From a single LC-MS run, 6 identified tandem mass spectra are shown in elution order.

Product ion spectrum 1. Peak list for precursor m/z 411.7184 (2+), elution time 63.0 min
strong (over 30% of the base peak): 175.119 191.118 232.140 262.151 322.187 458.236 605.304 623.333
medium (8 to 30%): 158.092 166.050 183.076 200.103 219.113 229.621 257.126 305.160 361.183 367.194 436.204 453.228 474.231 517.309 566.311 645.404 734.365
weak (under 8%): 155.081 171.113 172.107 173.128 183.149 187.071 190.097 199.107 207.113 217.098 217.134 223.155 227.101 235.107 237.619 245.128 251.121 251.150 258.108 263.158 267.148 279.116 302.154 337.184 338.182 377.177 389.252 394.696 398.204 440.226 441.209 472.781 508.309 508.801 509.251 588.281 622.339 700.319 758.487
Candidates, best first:
  AQGLMFR, probability 0.99
PTMs: none
Intensity explained: 36%
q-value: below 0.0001
Precursor neutral mass: 821.422 Da
Peak annotations: 158.092 y1-NH3 | 172.107 a2 | 175.119 y1 | 183.076 b2-NH3 | 200.103 b2 | 257.126 b3 | 302.154 internal-GLM | 305.160 y2-NH3 | 322.187 y2 | 436.204 y3-NH3 | 453.228 y3 | 566.311 y4 | 623.333 y5 | 734.365 y6-NH3

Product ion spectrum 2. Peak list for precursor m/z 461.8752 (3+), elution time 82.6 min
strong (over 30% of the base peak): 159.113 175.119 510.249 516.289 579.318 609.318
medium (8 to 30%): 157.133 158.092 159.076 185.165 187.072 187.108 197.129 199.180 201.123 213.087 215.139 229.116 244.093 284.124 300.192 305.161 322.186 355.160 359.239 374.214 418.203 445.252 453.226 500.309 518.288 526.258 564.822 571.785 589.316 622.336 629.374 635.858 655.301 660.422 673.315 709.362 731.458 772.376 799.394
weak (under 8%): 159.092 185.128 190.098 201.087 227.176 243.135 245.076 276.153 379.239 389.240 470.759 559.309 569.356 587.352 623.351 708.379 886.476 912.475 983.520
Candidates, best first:
  DADQMSFAEIEK, probability 0.90
PTMs: none
Intensity explained: 6%
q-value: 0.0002
Source protein: Dihydrolipoyllysine-residue succinyltransferase component of 2-oxoglutarate dehydrogenase complex (sucB, Q5LXC8)
Precursor neutral mass: 1382.604 Da
Peak annotations: 159.076 a2 | 187.072 b2 | 276.153 y2 | 389.240 y3 | 518.288 y4 | 589.316 y5
Probable second peptide in the scan: SVLVPDAAIAAAQR, 3+, precursor 461.27. Ions: 175.119 y1 | 187.108 b2 | 300.192 b3 | 374.214 y3 | 445.252 y4 | 516.289 y5 | 629.374 y6 | 886.476 y9

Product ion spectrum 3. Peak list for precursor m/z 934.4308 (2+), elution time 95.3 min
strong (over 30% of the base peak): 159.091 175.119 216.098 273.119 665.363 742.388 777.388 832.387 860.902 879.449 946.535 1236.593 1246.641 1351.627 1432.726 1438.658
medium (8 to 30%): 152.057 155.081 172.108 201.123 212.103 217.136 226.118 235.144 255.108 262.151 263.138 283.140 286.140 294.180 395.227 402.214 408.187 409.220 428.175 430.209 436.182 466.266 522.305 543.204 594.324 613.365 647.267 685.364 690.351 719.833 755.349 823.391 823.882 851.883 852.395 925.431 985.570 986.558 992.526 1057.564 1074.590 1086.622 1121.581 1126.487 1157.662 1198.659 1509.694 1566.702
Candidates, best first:
  FGPGASDDELHGYLFSR, probability 0.99
PTMs: none
Intensity explained: 55%
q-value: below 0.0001
Source protein: Sarcosine oxidase, delta subunit family (SPO2346, Q5LQY6)
Precursor neutral mass: 1866.847 Da
Peak annotations: 155.081 internal-GP | 175.119 y1 | 212.103 internal-GPG | 226.118 internal-PGA | 262.151 y2 | 283.140 internal-GPGA | 402.214 a5 | 409.220 y3 | 428.175 internal-PGASD | 430.209 b5 | 522.305 y4 | 543.204 internal-PGASDD | 685.364 y5 | 719.833 y12++ | 742.388 y6 | 755.349 y13++ | 823.391 y15-H2O++ | 823.882 y15-NH3++ | 832.387 y15++ | 851.883 y16-H2O++ | 852.395 y16-NH3++ | 860.902 y16++ | 879.449 y7 | 925.431 prec-H2O++ | 992.526 y8 | 1121.581 y9 | 1126.487 b11 | 1236.593 y10 | 1351.627 y11 | 1438.658 y12 | 1509.694 y13 | 1566.702 y14
Probable second peptide in the scan: NTGYWGDQPALAQATFK, 2+, precursor 934.45. Ions: 216.098 b2 | 273.119 b3 | 294.180 y2 | 395.227 y3 | 436.182 b4 | 466.266 y4 | 594.324 y5 | 665.363 y6 | 946.535 y9 | 1074.590 y10 | 1246.641 y12 | 1432.726 y13

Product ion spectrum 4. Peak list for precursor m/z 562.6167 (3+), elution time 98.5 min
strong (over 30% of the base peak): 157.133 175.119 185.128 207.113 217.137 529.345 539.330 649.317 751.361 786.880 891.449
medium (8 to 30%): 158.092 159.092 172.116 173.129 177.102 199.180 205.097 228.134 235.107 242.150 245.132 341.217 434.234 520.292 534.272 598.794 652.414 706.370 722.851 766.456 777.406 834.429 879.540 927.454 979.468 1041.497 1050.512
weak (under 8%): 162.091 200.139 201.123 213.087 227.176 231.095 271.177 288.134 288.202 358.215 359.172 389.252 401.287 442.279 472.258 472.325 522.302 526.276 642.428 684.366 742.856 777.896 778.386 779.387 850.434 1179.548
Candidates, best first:
  IAGFTEAEANRFFGR, probability 0.99
PTMs: none
Intensity explained: 37%
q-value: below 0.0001
Source protein: HD domain protein (SPO3863, Q5LLQ8)
Precursor neutral mass: 1684.828 Da
Peak annotations: 157.133 a2 | 158.092 y1-NH3 | 175.119 y1 | 185.128 b2 | 242.150 b3 | 434.234 y7++ | 472.258 b5-H2O | 526.276 y4 | 534.272 y9++ | 598.794 y10++ | 649.317 y11++ | 722.851 y12++ | 742.856 y13-NH3++ | 751.361 y13++ | 779.387 y6-NH3 | 786.880 y14++ | 850.434 y7-NH3 | 979.468 y8-NH3 | 1050.512 y9-NH3 | 1179.548 y10-NH3
Probable second peptide in the scan: LLDRGEAGDNIGALLR, 3+, precursor 561.64. Ions: 227.176 b2 | 288.202 y2 | 401.287 y3 | 472.325 y4 | 529.345 y5 | 642.428 y6 | 684.366 b6 | 927.454 b9 | 1041.497 b10

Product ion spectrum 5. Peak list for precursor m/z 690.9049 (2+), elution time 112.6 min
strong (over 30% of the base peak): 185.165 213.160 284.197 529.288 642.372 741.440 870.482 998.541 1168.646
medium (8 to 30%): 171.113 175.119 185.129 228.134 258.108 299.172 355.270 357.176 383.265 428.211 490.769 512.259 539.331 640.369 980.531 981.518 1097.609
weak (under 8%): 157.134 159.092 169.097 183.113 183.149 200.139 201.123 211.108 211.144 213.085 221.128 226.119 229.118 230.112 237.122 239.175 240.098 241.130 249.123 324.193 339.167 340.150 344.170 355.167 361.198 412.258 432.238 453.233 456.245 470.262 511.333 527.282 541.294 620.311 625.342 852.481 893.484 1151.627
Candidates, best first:
  VLAVQEVLPAWR, probability 0.99
PTMs: none
Intensity explained: 92%
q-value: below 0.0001
Source protein: Uncharacterized protein (SPO2724, Q5LPX2)
Precursor neutral mass: 1379.795 Da
Peak annotations: 157.134 internal-LA-CO | 159.092 immonium W | 169.097 internal-PA | 171.113 internal-AV | 175.119 y1 | 183.149 internal-LP-CO | 185.129 internal-LA | 185.165 a2 | 200.139 internal-VQ-CO | 201.123 internal-EV-CO | 211.108 internal-EV-H2O | 211.144 internal-LP | 213.160 b2 | 228.134 internal-VQ | 229.118 internal-EV | 230.112 internal-QE-CO | 240.098 internal-QE-H2O | 258.108 internal-QE | 284.197 b3 | 299.172 internal-AVQ | 339.167 internal-VQE-H2O | 344.170 y2-NH3 | 355.270 a4 | 357.176 internal-VQE | 361.198 y2 | 383.265 b4 | 412.258 internal-LAVQ | 428.211 internal-AVQE | 432.238 y3 | 456.245 internal-VQEV | 470.262 internal-QEVL | 490.769 y8-H2O++ | 512.259 y4-NH3 | 529.288 y4 | 625.342 y5-NH3 | 640.369 b6 | 642.372 y5 | 741.440 y6 | 870.482 y7 | 980.531 y8-H2O | 981.518 y8-NH3 | 998.541 y8 | 1097.609 y9 | 1151.627 y10-NH3 | 1168.646 y10

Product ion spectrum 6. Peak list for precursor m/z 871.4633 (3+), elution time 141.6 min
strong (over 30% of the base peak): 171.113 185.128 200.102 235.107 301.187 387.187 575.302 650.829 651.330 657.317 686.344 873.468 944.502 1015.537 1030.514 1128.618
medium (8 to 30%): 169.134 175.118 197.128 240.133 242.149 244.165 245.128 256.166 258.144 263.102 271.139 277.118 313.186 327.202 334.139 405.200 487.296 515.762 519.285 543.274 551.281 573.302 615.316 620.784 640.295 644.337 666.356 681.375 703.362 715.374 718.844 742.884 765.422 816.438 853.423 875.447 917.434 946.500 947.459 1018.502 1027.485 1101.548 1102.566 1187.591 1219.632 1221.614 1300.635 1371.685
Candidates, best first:
  IGGSDLNPYLAQAALLAAGLQGIEEK, probability 0.90
PTMs: none
Intensity explained: 49%
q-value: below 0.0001
Source protein: Gamma-glutamylisopropylamide synthetase, putative (SPO2607, Q5LQ88)
Precursor neutral mass: 2611.368 Da
Peak annotations: 171.113 b2 | 185.128 internal-LA | 200.102 internal-AQ | 242.149 internal-LQ | 256.166 internal-AAL | 258.144 y2-H2O | 271.139 internal-AQA | 313.186 internal-LAQ | 387.187 y3-H2O | 405.200 y3 | 543.274 b6 | 573.302 internal-PYLAQ | 575.302 y5 | 640.295 b7-NH3 | 644.337 internal-PYLAQA | 657.317 b7 | 703.362 y6 | 816.438 y7 | 873.468 y8 | 917.434 b9 | 944.502 y9 | 1015.537 y10 | 1030.514 b10 | 1101.548 b11 | 1128.618 y11 | 1300.635 b13 | 1371.685 b14

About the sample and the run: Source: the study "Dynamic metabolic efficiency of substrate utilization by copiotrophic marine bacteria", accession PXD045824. Organisms in this study: Alteromonas macleodii and Ruegeria pomeroyi DSS-3. Sample details: strain: DSS-3; material: cells; medium: glucose + acetate. The protease here was trypsin. The instrument was Orbitrap Fusion.